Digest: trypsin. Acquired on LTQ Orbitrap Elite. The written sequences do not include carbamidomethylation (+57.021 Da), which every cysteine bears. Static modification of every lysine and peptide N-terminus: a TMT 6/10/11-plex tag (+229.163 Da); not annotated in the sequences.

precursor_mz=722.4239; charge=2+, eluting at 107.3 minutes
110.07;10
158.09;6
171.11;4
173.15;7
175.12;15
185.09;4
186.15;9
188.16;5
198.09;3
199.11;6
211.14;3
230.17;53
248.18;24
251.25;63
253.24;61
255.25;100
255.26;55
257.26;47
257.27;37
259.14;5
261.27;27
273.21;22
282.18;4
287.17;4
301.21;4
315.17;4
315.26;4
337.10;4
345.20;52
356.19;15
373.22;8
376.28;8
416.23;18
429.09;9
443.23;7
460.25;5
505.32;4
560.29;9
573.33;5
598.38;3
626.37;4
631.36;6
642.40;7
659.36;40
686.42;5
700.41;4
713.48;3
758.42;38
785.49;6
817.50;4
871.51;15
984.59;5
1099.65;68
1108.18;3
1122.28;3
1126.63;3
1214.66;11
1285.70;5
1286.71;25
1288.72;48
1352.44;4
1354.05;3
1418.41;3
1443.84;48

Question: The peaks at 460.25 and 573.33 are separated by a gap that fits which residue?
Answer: They sit 113.08 apart, and that matches leucine or isoleucine (L/I) (residue mass 113.08).

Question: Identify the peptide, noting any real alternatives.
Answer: N(deam)GTGVVILSPTR
Confidence in the match: very strong, 99%

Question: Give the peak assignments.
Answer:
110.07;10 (?)
158.09;6 (y1-NH3)
171.11;4 (?)
173.15;7 (?)
175.12;15 (y1)
185.09;4 (?)
186.15;9 (?)
188.16;5 (?)
198.09;3 (?)
199.11;6 (?)
211.14;3 (?)
230.17;53 (cleaved tag)
248.18;24 (?)
251.25;63 (?)
253.24;61 (?)
255.25;100 (?)
255.26;55 (?)
257.26;47 (?)
257.27;37 (?)
259.14;5 (y2-NH3)
261.27;27 (?)
273.21;22 (?)
282.18;4 (?)
287.17;4 (?)
301.21;4 (?)
315.17;4 (int(GTGV))
315.26;4 (?)
337.10;4 (?)
345.20;52 (b1)
356.19;15 (y3-NH3)
373.22;8 (y3)
376.28;8 (?)
416.23;18 (?)
429.09;9 (?)
443.23;7 (y4-NH3)
460.25;5 (y4)
505.32;4 (?)
560.29;9 (b4)
573.33;5 (y5)
598.38;3 (?)
626.37;4 (?)
631.36;6 (a5)
642.40;7 (?)
659.36;40 (b5)
686.42;5 (y6)
700.41;4 (?)
713.48;3 (?)
758.42;38 (b6)
785.49;6 (y7)
817.50;4 (?)
871.51;15 (b7)
984.59;5 (b8)
1099.65;68 (y11)
1108.18;3 (?)
1122.28;3 (?)
1126.63;3 (?)
1214.66;11 (?)
1285.70;5 (?)
1286.71;25 (?)
1288.72;48 (?)
1352.44;4 (?)
1354.05;3 (?)
1418.41;3 (?)
1443.84;48 (p)

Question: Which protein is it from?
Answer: ATP-dependent RNA helicase (A0A3Q2D929), residues 222 to 233.

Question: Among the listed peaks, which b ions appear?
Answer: b1, b4, b5, b6, b7 and b8.

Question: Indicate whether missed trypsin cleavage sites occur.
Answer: No missed cleavages.